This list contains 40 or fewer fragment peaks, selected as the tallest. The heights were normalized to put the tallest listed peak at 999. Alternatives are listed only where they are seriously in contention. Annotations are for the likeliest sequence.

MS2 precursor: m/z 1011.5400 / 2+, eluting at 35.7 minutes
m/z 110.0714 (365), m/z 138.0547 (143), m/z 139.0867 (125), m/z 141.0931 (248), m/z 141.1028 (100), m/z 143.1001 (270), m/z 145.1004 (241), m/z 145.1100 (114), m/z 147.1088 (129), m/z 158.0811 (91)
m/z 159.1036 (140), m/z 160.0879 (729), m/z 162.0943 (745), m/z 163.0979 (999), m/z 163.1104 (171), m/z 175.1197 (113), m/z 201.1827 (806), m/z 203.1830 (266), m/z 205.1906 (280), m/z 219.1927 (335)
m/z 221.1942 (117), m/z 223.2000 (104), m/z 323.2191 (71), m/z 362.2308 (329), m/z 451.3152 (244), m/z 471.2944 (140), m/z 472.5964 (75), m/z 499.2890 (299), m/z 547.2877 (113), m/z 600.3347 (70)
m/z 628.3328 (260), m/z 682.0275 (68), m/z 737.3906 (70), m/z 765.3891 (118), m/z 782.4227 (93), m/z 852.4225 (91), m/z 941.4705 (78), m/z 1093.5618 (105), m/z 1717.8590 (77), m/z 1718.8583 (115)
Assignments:
- y(1) +K(itraq8), 451.32
- y(4) +AEM, 782.42
- b(1) +(itraq8)-G, 362.23
- b(2) +H, 499.29
- b(3) +E, 628.33
- b(4) +H, 765.39
- b(5) +S, 852.42
- b(7) +IQ, 1093.56
- b(7)++, 547.29
- a(2), 471.29
- a(3), 600.33
- a(4), 737.39
- Imm-H, 110.07
Suggested sequence: (itraq8)-GHEHSIQFAEMK(itraq8) (0.99)
Formula: C75[13C]14H140N24[15N]2O25S; Mass error: +2.0 ppm; Intensity explained: 25%; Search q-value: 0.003; Measured neutral mass: 2021.065 Da; Residues the ladder does not order: I6-Q7, A9-M11

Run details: Organism of origin: Homo sapiens. Recorded for this sample: material: uterosacral ligament connective tissue. Digestion: trypsin. What were the spectra measured on? Q Exactive.